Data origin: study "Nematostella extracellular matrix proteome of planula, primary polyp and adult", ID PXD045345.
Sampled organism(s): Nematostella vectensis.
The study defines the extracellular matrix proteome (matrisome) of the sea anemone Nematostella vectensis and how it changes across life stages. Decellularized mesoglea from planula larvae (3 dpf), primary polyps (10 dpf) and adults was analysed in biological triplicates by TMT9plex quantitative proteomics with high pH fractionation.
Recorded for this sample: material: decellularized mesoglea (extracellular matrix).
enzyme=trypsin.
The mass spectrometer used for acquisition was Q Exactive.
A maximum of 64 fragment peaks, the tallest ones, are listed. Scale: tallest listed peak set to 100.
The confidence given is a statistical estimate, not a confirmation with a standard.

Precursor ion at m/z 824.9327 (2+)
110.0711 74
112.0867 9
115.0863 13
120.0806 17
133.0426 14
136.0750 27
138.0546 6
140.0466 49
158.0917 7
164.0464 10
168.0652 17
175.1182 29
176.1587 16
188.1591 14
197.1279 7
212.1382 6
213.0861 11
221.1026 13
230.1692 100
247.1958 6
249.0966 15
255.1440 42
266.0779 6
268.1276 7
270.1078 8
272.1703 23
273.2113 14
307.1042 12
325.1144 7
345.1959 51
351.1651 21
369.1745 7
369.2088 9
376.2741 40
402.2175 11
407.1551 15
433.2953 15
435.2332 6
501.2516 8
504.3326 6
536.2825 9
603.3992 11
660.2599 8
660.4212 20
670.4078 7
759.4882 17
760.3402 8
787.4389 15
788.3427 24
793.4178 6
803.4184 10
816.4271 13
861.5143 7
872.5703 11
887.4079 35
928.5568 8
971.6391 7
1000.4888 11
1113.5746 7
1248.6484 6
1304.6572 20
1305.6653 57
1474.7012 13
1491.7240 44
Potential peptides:
* [TMT6plex]-DGPC[Carbamidomethyl]EVLLTYPR [near certain]
Mods: a TMT 6/10/11-plex tag on the N-terminus and carbamidomethylation on C4
Elemental formula: C70[13C]4H118N17[15N]O22S
Calculated monoisotopic mass: 1647.8493 Da
Precursor mass error: +0.9 ppm
Intensity explained: 38%
Precursor neutral mass: 1647.851 Da
Order taken from the database: P3-E5
Annotation: 175.1182 [y1 +R], 272.1703 [y2 +P], 435.2332 [y3 +Y], 536.2825 [y4 +T], 861.5143 [y7 +VLL], 1304.6572 [y11], 345.1959 [b1 +[TMT6plex]-D], 402.2175 [b2 +G], 788.3427 [b5 +PC[Carbamidomethyl]E], 887.4079 [b6 +V], 1000.4888 [b7 +L], 1113.5746 [b8 +L], 158.0917 [y1-NH3], 255.1440 [y2-NH3], 112.0867 [immonium R-NH3], 133.0426 [immonium C(cam)], 136.0750 [immonium Y], 230.1692 [tag ion]